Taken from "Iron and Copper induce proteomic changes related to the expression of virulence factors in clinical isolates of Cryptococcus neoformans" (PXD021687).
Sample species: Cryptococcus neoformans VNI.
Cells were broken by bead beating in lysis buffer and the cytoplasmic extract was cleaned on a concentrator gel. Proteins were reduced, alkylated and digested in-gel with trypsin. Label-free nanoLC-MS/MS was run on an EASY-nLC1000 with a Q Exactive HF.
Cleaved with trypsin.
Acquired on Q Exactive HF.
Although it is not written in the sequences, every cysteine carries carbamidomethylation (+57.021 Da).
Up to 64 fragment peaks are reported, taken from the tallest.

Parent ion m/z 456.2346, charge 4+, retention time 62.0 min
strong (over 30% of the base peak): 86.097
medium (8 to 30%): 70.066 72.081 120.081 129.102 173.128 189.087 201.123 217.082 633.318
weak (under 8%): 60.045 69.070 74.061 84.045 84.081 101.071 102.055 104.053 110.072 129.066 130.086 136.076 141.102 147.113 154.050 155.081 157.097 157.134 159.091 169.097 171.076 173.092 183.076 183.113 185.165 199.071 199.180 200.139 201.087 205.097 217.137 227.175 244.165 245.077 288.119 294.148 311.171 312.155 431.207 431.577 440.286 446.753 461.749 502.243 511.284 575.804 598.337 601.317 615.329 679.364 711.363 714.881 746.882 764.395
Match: ISEAGVDEVHAVLAHM[+15.9949]K
Confidence: very high
Elemental formula: C78H128N22O26S
Monoisotopic mass: 1820.9091 Da
Backbone bonds with an ion: 12 of 16
Measured neutral mass: 1820.909 Da
Ion assignments: 60.045 immonium S, 72.081 immonium V, 74.061 y1++, 84.045 immonium E-H2O, 84.081 immonium K-NH3, 86.097 immonium L/I, 101.071 internal-AG-CO, 102.055 immonium E, 104.053 immonium M, 110.072 immonium H, 129.066 internal-AG, 129.102 y1-H2O, 130.086 y1-NH3, 147.113 y1, 157.097 internal-GV, 173.092 internal-EA-CO, 173.128 a2, 183.076 internal-EA-H2O, 183.113 b2-H2O, 189.087 internal-SE-CO, 199.071 internal-SE-H2O, 201.087 internal-EA, 201.123 b2, 217.082 internal-SE, 245.077 internal-DE, 288.119 internal-SEA, 294.148 y2, 312.155 b3-H2O, 431.207 y3, 461.749 y8++, 502.243 y4, 511.284 y9++, 575.804 y10++, 601.317 y11-CH4SO++, 615.329 y5, 633.318 y11++, 679.364 y13-CH4SO++, 711.363 y13++, 714.881 y14-CH4SO++, 746.882 y14++